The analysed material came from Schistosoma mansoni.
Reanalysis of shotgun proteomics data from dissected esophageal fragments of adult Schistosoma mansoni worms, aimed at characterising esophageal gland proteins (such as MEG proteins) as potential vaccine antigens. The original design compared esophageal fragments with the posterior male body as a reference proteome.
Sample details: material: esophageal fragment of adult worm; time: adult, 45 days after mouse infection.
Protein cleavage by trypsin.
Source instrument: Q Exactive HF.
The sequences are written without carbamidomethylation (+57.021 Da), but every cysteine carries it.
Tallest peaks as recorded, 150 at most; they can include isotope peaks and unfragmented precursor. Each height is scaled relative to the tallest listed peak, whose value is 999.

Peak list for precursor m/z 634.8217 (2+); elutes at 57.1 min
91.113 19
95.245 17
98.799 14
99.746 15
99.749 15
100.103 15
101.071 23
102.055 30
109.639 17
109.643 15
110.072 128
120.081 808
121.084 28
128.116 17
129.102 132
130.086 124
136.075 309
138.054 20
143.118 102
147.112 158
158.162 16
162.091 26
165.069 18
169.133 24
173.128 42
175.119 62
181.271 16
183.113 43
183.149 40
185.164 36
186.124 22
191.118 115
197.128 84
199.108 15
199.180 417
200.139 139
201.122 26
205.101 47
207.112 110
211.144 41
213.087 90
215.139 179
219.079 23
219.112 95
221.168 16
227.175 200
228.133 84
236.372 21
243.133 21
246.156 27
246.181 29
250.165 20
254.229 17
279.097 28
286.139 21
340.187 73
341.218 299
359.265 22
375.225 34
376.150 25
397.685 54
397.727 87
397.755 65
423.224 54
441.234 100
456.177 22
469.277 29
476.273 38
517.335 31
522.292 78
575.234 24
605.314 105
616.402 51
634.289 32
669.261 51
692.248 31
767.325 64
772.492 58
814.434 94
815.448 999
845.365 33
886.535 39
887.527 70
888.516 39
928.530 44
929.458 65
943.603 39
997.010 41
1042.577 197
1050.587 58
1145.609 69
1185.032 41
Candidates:
- ELPDYYEVIK: 90%
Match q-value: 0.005 | From protein: Helicase, putative (A0A3Q0KR71) | Location: 1300-1309 | Order not fixed by the main ion series: E1-L2, Y5-E7, V8-I9
Ions assigned:
mz,ion
102.055,a1+
129.102,y1-H2O+
130.086,y1-NH3+
136.075,imm. Y
147.112,y1+
215.139,a2+
243.133,b2+
340.187,b3+
359.265,y3+
814.434,y6+
929.458,y7+
Apparently also in the isolation window: LINIPLETVEK/2 at m/z 634.88, with b2+ 227.175, b3+ 341.218, y3+ 375.225, y4+ 476.273, y5+ 605.314, y7+ 815.448, y8+ 928.530, y9+ 1042.577